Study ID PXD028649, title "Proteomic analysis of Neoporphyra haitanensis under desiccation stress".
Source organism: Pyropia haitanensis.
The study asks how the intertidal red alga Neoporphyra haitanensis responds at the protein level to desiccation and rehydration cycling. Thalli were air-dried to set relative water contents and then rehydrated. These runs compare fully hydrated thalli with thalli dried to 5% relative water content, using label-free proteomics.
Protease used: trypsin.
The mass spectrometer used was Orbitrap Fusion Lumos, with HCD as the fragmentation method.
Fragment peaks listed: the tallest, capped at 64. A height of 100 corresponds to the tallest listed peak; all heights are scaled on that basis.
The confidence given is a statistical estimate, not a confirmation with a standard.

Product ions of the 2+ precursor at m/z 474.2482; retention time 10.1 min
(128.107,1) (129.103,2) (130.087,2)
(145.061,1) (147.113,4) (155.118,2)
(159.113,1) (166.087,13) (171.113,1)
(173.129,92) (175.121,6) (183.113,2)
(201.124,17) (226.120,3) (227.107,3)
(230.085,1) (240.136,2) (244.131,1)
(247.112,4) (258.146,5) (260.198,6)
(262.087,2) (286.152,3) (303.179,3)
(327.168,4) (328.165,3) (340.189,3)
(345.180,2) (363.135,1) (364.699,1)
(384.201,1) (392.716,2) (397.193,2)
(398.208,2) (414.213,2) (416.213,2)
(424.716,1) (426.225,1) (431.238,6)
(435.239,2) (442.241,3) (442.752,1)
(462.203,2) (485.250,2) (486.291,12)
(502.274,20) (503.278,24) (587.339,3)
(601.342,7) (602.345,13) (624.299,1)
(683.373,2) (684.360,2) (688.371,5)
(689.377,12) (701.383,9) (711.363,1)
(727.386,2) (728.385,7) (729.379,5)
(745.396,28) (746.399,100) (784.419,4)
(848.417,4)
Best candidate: VM[+15.9949]NTPEIK (90%)
Molecular formula: C40H70N10O14S | Share of listed intensity explained: 13% | Bond coverage: 6 of 7 | Observed mass: 946.482 Da | Order taken from the database: P5-E6
Peak annotations: 129.103 is y(1)-H2O, 130.087 is y(1)-NH3, 147.113 is y(1), 183.113 is b(2)-CH4SO, 247.112 is b(2), 260.198 is y(2), 392.716 is y(7)-CH4SO^2+, 424.716 is y(7)^2+, 462.203 is b(4), 486.291 is y(4), 587.339 is y(5), 624.299 is b(6)-CH4SO, 683.373 is y(6)-H2O, 684.360 is y(6)-NH3, 701.383 is y(6), 784.419 is y(7)-CH4SO, 848.417 is y(7)
Likely interfering peptide: SLGSVAQQR [z=2] - 175.121 is y(1), 201.124 is b(2), 258.146 is b(3), 303.179 is y(2), 345.180 is b(4), 431.238 is y(3), 502.274 is y(4), 601.342 is y(5), 688.371 is y(6), 745.396 is y(7)